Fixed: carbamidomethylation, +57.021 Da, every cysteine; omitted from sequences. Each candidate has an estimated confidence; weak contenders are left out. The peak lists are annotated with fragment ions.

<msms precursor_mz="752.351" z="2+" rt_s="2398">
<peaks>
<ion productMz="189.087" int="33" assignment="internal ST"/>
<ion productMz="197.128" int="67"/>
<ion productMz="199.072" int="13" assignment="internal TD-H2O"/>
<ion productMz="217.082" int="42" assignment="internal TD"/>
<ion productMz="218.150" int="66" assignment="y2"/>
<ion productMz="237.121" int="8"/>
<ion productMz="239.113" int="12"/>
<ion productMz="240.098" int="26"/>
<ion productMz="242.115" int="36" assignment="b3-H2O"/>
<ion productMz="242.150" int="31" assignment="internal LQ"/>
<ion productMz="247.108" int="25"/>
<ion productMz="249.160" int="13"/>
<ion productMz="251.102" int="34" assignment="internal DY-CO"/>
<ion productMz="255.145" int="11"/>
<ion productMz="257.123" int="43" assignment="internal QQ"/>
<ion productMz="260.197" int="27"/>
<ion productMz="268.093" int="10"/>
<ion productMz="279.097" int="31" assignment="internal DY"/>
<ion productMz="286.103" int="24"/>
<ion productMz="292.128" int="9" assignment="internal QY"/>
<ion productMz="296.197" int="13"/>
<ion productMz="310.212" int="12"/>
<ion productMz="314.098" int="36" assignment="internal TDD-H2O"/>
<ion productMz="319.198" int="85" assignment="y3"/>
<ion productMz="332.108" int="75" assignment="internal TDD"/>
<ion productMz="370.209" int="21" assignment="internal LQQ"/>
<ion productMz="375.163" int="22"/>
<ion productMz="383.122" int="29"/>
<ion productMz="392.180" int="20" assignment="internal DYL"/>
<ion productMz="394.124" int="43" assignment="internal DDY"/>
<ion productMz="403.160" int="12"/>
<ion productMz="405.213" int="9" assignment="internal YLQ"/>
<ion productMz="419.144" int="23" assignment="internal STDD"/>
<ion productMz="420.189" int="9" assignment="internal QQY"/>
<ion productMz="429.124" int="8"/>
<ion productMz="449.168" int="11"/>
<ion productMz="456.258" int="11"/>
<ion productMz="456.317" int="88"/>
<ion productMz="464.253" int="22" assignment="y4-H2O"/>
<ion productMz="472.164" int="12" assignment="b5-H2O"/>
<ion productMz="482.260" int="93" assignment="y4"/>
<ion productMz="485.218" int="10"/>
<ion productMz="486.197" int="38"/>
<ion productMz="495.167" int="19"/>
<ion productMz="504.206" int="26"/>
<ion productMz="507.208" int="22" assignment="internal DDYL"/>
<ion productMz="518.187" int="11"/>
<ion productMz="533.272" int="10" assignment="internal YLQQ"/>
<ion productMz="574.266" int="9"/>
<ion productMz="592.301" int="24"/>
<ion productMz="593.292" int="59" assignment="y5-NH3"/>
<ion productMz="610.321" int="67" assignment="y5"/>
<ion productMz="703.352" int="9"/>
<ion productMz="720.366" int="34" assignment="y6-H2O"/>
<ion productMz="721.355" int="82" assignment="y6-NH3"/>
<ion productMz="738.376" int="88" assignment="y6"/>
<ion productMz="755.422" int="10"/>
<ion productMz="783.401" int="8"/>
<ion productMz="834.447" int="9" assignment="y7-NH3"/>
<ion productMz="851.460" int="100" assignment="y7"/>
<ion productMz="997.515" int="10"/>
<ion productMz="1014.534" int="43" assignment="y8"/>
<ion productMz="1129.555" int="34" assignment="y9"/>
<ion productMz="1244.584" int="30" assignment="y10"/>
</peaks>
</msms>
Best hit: ASTDDYLQQYTAK
Est. probability: 0.99
PTMs: none; Elemental formula: C65H98N16O25; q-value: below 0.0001; Protein: Dynein regulatory complex protein 1 C-terminal domain-containing protein (LMXM_36_6590, E9AU95); Protein's organism: Leishmania mexicana; Neutral mass: 1502.687 Da

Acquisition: This sample is of Leishmania mexicana MHOM/GT/2001/U1103 origin. Recorded for this sample: strain: MHOM/GT/2001/U1103 Cas9 T7; material: flagellar skeletons (axonemes) of promastigotes; genotype: parental (Cas9 T7); extract: detergent- and salt-insoluble flagellar skeleton fraction. For digestion, trypsin was used. The peptide ions were fragmented by HCD; the mass spectrometer was Q Exactive.